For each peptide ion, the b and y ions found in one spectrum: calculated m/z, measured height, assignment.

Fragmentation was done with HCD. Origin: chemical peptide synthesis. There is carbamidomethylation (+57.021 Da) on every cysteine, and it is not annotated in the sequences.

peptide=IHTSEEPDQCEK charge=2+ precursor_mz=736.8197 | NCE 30
1) 1222.489  8559 = y(10)
2) 1121.442  2549 = y(9)
3) 1034.410  894 = y(8)
4) 909.395  835 = b(8)
5) 905.367  1854 = y(7)
6) 776.324  3676 = y(6)
7) 697.315  1975 = b(6)
8) 680.278  6850 = y(11)^2+
9) 568.273  861 = b(5)
10) 564.245  1423 = y(4)
11) 436.186  752 = y(3)
12) 352.198  1959 = b(3)
13) 251.150  9999 = b(2)
14) 147.113  984 = y(1)

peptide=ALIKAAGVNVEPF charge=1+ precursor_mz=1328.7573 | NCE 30
1) 1066.625  9999 = b(11)
2) 1031.552  1828 = y(10)
3) 937.583  6083 = b(10)
4) 838.515  3960 = b(9)
5) 724.472  6816 = b(8)
6) 625.403  4011 = b(7)
7) 568.382  6088 = b(6)
8) 497.345  8075 = b(5)
9) 426.307  2052 = b(4)
10) 392.182  634 = y(3)
11) 298.213  2497 = b(3)
12) 263.139  2425 = y(2)
13) 185.128  2561 = b(2)
14) 166.086  602 = y(1)

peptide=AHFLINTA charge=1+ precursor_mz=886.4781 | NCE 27
1) 797.430  2440 = b(7)
2) 696.383  2047 = b(6)
3) 678.382  751 = y(6)
4) 582.340  5981 = b(5)
5) 469.256  9350 = b(4)
6) 356.172  9999 = b(3)
7) 305.146  460 = y(3)
8) 209.103  2676 = b(2)

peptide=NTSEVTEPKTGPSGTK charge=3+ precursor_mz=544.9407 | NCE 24
1) 1102.574  43 = y(11)
2) 1001.526  41 = y(10)
3) 872.484  296 = y(9)
4) 759.886  1147 = y(15)^2+
5) 709.362  9999 = y(14)^2+
6) 665.846  2076 = y(13)^2+
7) 647.336  174 = y(7)
8) 601.325  1518 = y(12)^2+
9) 551.791  1318 = y(11)^2+
10) 546.288  55 = y(6)
11) 531.241  64 = b(5)
12) 501.267  296 = y(10)^2+
13) 489.267  41 = y(5)
14) 436.745  993 = y(9)^2+
15) 432.173  114 = b(4)
16) 303.130  68 = b(3)
17) 216.098  1935 = b(2)
18) 147.113  127 = y(1)

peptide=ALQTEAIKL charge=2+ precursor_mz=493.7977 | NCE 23
1) 915.551  288 = y(8)
2) 855.493  382 = b(8)
3) 802.467  9999 = y(7)
4) 727.398  2472 = b(7)
5) 674.408  7089 = y(6)
6) 614.314  1794 = b(6)
7) 573.361  1306 = y(5)
8) 543.277  1023 = b(5)
9) 458.279  1473 = y(8)^2+
10) 444.318  1106 = y(4)
11) 428.250  500 = b(8)^2+
12) 414.235  599 = b(4)
13) 401.737  5473 = y(7)^2+
14) 373.281  615 = y(3)
15) 313.187  1903 = b(3)
16) 260.197  5351 = y(2)
17) 185.128  5502 = b(2)
18) 132.102  885 = y(1)

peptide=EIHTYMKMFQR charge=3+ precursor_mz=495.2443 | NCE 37
1) 1104.533  486 = y(8)
2) 1003.485  1782 = y(7)
3) 840.422  1900 = y(6)
4) 709.381  3972 = y(5)
5) 591.278  372 = b(9)^2+
6) 581.286  9999 = y(4)
7) 552.770  893 = y(8)^2+
8) 481.241  493 = b(4)
9) 450.246  7880 = y(3)
10) 380.193  1556 = b(3)
11) 303.178  1278 = y(2)
12) 243.134  1311 = b(2)
13) 175.119  4519 = y(1)

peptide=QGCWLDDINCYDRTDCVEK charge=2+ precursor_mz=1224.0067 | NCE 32
1) 907.430  8612 = y(7)
2) 875.335  2529 = b(7)
3) 844.356  1848 = y(13)^2+
4) 760.308  2580 = b(6)
5) 535.254  9999 = y(4)
6) 532.197  2154 = b(4)
7) 375.224  1429 = y(3)
8) 346.118  9823 = b(3)
9) 276.155  7714 = y(2)
10) 186.087  1909 = b(2)
11) 147.113  1046 = y(1)

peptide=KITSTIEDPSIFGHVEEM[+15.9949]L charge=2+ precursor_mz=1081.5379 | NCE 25
1) 1518.678  604 = y(13)
2) 1389.635  919 = y(12)
3) 1274.609  5331 = y(11)
4) 1185.636  1371 = b(11)
5) 1072.552  8559 = b(10)
6) 1017.490  721 = y(18)^2+
7) 1015.991  4516 = b(18)^2+
8) 977.440  2583 = y(8)
9) 960.948  1329 = y(17)^2+
10) 942.473  3855 = b(17)^2+
11) 888.467  9999 = b(8)
12) 877.952  2387 = b(16)^2+
13) 830.371  1836 = y(7)
14) 813.430  1504 = b(15)^2+
15) 763.896  556 = b(14)^2+
16) 644.398  1766 = b(6)
17) 636.291  646 = y(5)
18) 537.222  767 = y(4)
19) 531.314  869 = b(5)
20) 343.234  898 = b(3)
21) 279.137  587 = y(2)
22) 242.186  335 = b(2)

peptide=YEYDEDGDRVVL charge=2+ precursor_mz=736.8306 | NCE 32
1) 1341.559  186 = b(11)
2) 1309.591  1416 = y(11)
3) 1242.491  746 = b(10)
4) 1180.548  9999 = y(10)
5) 1143.422  1021 = b(9)
6) 1017.485  5815 = y(9)
7) 902.458  4455 = y(8)
8) 773.415  3642 = y(7)
9) 658.388  4794 = y(6)
10) 621.749  241 = b(10)^2+
11) 601.367  258 = y(5)
12) 572.215  687 = b(9)^2+
13) 571.203  362 = b(4)
14) 486.340  1432 = y(4)
15) 456.177  325 = b(3)
16) 293.113  8295 = b(2)
17) 231.170  634 = y(2)
18) 132.102  467 = y(1)

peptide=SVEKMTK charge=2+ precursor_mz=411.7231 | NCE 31
1) 735.407  611 = y(6)
2) 676.333  316 = b(6)
3) 636.339  9999 = y(5)
4) 575.286  554 = b(5)
5) 507.296  2179 = y(4)
6) 444.245  275 = b(4)
7) 379.201  3371 = y(3)
8) 368.207  1548 = y(6)^2+
9) 318.673  300 = y(5)^2+
10) 316.150  273 = b(3)
11) 254.152  47 = y(4)^2+
12) 248.160  2192 = y(2)
13) 187.108  3628 = b(2)
14) 147.113  1896 = y(1)